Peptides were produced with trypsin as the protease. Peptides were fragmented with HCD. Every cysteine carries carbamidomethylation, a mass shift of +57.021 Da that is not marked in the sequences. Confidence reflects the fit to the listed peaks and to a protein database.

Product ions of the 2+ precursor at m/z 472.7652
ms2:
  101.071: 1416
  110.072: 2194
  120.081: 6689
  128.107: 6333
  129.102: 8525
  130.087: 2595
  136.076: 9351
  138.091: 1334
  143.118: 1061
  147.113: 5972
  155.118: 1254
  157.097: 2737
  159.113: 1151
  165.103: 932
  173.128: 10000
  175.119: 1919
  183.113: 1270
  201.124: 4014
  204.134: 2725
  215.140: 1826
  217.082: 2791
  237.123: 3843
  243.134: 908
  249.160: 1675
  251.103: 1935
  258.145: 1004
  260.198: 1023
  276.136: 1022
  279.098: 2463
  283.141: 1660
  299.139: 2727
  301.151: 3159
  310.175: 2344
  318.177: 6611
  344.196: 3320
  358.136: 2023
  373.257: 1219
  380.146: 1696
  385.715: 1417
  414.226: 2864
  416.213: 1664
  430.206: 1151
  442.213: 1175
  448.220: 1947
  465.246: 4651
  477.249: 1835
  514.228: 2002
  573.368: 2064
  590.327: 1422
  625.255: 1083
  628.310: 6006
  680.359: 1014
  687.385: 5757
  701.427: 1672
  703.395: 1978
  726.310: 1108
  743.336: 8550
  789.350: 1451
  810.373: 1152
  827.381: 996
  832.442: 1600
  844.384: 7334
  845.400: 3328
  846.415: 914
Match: VGTPICAVK
Confidence: 99%
PTMs: only the fixed ones
Theoretical neutral mass: 943.5161 Da
Error: -0.3 ppm
Bonds covered: 6 of 8
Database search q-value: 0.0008
Residues whose order the peaks leave open: V1-G2, A7-V8
Ions assigned:
m/z 129.102: a2
m/z 130.087: y1-NH3
m/z 147.113: y1
m/z 157.097: b2
m/z 258.145: b3
m/z 344.196: y6^2+
m/z 385.715: y7-H2O^2+
m/z 414.226: y8-H2O^2+
m/z 442.213: internal-PICA
m/z 477.249: y4
m/z 590.327: y5
m/z 628.310: b6
m/z 687.385: y6